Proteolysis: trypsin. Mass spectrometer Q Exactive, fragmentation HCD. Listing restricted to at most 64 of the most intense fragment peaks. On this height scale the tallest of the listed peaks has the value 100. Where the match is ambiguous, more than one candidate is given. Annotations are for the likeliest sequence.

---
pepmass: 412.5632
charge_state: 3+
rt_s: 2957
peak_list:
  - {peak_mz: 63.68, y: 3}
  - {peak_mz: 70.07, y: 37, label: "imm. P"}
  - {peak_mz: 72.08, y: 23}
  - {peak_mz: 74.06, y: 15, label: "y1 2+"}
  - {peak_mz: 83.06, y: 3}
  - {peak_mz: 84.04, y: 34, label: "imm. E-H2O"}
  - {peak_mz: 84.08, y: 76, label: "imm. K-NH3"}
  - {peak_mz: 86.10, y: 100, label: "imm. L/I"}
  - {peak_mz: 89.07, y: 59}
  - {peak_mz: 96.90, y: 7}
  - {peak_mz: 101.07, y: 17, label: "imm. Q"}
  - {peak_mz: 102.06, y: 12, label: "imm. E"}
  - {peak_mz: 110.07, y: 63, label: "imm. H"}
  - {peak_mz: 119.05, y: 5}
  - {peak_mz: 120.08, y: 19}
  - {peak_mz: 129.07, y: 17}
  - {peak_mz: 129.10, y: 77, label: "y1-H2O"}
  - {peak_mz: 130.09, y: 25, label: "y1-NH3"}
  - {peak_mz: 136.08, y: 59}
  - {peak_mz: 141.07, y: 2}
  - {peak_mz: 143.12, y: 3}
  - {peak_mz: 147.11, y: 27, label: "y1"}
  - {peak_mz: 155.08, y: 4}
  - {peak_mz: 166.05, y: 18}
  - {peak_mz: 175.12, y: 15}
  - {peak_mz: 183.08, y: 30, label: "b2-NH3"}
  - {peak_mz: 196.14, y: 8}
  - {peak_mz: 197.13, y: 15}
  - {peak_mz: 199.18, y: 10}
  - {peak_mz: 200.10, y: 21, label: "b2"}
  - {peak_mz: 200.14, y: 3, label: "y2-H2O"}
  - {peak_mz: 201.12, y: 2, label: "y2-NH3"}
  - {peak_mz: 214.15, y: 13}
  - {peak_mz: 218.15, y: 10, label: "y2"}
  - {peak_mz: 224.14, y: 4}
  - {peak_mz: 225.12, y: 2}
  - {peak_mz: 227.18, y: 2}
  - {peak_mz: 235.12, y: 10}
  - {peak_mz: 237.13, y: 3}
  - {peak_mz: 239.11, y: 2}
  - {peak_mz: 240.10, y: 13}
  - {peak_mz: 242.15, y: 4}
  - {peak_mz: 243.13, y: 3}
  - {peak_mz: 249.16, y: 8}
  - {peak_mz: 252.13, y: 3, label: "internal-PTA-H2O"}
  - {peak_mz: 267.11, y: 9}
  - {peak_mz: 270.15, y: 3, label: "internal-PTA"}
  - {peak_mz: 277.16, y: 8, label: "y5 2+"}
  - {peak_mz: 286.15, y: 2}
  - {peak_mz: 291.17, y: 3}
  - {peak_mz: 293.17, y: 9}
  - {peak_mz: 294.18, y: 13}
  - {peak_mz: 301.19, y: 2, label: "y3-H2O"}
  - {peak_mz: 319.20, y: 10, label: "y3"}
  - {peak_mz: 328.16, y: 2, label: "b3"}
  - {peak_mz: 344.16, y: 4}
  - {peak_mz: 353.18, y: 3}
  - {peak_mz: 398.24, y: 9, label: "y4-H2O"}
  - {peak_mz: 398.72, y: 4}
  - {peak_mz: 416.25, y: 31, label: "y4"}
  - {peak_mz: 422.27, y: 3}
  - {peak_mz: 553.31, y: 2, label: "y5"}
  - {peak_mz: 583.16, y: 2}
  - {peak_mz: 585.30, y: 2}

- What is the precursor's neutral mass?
  Neutral mass: 1234.668 Da; formula: (m/z − 1.00728) × 3.

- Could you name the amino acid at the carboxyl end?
  It is lysine (K).

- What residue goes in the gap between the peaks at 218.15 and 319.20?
  The spacing of 101.05 matches threonine (T), whose residue mass is 101.05.

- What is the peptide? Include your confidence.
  {"AQQLLEHPTAK": "99%"}

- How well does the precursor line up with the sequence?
  Error +0.6 ppm vs. calculated m/z 412.5629.